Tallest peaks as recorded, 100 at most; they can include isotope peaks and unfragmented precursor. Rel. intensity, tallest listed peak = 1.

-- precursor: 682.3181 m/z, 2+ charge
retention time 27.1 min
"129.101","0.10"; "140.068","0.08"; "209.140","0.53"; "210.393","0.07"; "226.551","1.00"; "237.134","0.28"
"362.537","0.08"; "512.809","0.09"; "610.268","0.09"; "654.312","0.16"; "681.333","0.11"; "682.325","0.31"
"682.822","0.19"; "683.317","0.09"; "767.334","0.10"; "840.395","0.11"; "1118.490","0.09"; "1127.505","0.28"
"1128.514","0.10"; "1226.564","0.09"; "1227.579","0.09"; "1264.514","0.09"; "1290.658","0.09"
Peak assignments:
y6	654.312
y7	840.395
y10	1127.505
y11	1226.564
b2	237.134
b7	767.334
y1-18	129.101
a2	209.140
y10 iso1	1128.514
Interpretation: HVDTAWGYGTEK
Confidence: probable, 90%
Modifications: none; Calculated monoisotopic mass: 1362.6204 Da; Precursor mass error: +0.9 ppm; Matched intensity: 42%; Backbone bonds with an ion: 5 of 11; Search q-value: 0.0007; Protein match: NADP-dependent oxidoreductase domain-containing protein (FOMPIDRAFT_86917, S8EHC8); Residues: 47-58; Residues whose order the peaks leave open: D3-A5, Y8-K12

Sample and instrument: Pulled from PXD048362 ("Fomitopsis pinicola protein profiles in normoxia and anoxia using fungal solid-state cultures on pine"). The analysed material came from Fomitopsis pinicola. Protein cleavage by trypsin. Source instrument: Orbitrap Exploris 480.